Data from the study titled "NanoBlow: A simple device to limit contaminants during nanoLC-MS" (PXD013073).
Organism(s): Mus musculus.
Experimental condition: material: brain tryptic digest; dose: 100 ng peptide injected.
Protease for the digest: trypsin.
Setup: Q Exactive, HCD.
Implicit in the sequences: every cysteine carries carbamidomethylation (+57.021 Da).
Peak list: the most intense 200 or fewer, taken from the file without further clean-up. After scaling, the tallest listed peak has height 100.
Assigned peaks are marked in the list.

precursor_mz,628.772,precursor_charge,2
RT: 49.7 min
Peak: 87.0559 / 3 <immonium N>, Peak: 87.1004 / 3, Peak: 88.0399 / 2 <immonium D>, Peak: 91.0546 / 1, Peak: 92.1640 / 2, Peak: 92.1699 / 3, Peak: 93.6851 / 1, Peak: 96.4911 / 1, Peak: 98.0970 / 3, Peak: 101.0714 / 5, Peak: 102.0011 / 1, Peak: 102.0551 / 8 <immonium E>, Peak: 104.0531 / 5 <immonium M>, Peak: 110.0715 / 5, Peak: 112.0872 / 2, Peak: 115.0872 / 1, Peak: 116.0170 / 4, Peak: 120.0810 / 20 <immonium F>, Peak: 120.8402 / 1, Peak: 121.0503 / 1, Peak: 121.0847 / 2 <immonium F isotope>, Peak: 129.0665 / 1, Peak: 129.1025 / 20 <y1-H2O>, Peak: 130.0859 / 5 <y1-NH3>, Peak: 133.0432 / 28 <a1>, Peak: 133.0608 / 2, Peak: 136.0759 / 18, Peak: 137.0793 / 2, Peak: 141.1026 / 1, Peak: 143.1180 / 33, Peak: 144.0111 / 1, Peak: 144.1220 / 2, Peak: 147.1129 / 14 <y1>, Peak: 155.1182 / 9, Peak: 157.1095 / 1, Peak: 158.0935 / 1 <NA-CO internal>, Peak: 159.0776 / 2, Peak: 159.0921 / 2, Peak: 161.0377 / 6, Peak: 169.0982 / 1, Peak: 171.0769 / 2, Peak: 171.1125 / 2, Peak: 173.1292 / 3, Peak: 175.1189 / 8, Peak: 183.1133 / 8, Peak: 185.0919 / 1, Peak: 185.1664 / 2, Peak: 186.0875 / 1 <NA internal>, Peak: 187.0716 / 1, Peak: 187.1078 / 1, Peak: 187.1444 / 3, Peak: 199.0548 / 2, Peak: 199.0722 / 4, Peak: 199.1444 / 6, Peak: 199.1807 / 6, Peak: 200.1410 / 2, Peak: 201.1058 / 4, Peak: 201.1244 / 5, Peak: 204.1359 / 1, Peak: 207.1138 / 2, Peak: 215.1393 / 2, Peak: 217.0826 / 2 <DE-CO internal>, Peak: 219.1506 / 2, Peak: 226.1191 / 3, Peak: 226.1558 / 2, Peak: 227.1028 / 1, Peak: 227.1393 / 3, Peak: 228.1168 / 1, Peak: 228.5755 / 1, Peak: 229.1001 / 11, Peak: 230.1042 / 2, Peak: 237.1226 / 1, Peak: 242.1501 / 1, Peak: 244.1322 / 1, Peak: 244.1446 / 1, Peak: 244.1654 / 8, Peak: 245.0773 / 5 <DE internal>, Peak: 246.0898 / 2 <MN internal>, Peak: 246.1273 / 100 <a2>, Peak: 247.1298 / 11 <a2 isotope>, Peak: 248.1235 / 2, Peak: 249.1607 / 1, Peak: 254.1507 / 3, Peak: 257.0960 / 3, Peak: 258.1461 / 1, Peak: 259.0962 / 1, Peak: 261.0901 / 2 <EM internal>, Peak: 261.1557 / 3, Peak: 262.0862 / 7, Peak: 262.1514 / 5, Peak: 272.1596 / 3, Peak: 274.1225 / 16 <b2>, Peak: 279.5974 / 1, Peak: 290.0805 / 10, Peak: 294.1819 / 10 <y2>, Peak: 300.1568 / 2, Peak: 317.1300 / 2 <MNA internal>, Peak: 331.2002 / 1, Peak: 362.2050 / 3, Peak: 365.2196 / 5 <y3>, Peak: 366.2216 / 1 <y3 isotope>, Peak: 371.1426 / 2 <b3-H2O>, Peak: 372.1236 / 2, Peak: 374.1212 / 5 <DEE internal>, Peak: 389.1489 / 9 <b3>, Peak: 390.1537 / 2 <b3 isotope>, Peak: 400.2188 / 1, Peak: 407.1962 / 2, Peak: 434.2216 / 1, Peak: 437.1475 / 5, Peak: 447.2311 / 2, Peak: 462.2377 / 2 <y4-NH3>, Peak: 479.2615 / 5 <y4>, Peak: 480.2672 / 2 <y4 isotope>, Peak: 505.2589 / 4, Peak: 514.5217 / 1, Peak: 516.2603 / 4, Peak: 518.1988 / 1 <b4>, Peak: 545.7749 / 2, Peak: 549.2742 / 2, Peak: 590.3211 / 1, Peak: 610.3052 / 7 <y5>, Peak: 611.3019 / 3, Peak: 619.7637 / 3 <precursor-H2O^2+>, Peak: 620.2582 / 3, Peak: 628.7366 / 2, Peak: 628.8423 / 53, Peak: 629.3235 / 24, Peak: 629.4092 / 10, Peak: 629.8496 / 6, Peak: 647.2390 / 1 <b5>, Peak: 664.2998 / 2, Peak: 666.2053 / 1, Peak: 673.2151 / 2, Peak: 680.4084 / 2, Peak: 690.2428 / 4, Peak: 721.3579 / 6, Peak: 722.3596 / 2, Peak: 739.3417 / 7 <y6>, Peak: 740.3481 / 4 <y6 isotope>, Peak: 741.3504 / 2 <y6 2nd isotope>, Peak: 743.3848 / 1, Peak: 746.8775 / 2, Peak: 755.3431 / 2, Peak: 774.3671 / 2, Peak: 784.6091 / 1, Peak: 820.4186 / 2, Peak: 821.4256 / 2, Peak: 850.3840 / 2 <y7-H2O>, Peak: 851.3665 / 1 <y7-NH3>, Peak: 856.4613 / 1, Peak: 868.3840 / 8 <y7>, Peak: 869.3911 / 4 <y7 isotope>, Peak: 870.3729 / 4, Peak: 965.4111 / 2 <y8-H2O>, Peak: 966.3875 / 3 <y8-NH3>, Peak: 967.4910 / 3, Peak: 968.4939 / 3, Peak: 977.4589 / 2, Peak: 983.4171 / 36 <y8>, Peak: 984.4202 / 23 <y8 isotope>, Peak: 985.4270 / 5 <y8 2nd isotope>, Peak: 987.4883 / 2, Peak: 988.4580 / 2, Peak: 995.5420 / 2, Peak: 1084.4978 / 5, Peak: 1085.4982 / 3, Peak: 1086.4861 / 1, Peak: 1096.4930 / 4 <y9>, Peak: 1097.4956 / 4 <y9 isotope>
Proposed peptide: CLDEEMNAFK
Confidence: 0.99
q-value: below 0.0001 | Taxon: Mus musculus | Stretches of unproven order: none